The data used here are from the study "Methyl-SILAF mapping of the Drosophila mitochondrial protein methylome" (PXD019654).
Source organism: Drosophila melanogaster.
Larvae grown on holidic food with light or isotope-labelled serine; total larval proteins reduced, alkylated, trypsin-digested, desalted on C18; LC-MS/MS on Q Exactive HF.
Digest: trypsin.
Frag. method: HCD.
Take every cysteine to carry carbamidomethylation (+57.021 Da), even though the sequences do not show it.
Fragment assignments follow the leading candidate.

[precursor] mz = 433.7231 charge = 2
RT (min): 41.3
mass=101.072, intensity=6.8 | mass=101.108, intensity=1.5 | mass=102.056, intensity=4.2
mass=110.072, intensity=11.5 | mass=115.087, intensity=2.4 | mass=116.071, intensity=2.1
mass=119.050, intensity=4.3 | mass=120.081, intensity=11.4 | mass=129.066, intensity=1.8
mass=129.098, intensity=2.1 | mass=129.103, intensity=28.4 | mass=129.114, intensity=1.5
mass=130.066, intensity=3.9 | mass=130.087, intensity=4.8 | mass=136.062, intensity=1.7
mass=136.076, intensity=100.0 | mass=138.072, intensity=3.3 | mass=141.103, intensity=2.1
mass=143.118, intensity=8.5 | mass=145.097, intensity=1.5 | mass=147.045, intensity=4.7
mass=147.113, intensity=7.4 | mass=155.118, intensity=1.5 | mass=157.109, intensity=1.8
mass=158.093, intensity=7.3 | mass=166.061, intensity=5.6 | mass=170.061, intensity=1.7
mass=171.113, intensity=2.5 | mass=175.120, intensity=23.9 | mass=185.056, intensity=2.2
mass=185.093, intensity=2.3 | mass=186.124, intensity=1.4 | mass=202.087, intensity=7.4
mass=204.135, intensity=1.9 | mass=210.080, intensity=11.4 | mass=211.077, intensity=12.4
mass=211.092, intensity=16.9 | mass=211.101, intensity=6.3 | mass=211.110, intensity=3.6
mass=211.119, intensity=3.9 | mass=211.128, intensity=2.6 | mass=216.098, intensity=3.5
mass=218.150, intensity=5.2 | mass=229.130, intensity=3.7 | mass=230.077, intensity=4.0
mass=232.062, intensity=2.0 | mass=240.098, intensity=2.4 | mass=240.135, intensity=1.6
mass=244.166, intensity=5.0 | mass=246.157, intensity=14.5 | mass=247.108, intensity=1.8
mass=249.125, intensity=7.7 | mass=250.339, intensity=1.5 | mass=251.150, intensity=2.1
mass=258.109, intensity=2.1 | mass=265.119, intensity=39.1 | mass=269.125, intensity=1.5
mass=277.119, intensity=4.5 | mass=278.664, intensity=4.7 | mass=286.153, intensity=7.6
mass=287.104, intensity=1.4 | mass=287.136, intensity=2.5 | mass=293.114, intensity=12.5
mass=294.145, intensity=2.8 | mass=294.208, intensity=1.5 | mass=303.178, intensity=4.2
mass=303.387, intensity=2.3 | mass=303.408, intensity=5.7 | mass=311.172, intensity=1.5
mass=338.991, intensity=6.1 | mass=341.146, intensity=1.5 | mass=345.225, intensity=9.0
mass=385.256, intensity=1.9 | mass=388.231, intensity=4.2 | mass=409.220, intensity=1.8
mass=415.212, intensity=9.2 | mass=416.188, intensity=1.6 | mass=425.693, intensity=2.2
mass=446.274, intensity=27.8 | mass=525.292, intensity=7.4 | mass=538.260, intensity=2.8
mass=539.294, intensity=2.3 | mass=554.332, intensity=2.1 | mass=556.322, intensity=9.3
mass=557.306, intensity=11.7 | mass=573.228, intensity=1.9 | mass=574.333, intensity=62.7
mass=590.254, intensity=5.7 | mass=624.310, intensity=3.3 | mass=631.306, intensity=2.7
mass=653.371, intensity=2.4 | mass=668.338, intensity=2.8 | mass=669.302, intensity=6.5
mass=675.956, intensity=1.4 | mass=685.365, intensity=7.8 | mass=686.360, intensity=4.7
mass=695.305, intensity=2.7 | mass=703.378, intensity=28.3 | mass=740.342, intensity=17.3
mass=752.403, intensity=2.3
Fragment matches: [(101.072, "Q immonium"), (102.056, "E immonium"), (129.114, "R immonium"), (136.076, "Y immonium"), (143.118, "int. VA-CO"), (157.109, "y1-H2O"), (158.093, "y1-NH3"), (171.113, "int. VA"), (175.120, "y1"), (229.130, "y2-NH3"), (240.098, "int. EQ-H2O"), (246.157, "y2"), (258.109, "int. EQ"), (265.119, "a2"), (278.664, "y5-H2O++"), (293.114, "b2"), (345.225, "y3"), (446.274, "y4"), (556.322, "y5-H2O"), (557.306, "y5-NH3"), (574.333, "y5"), (685.365, "y6-H2O"), (703.378, "y6")]
Proposed sequence: YEQTVAR
Conf.: 0.99
Explained intensity: 53%
Cleavages seen: 6 of 6
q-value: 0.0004
Neutral mass: 865.432 Da
Residues the ladder does not order: none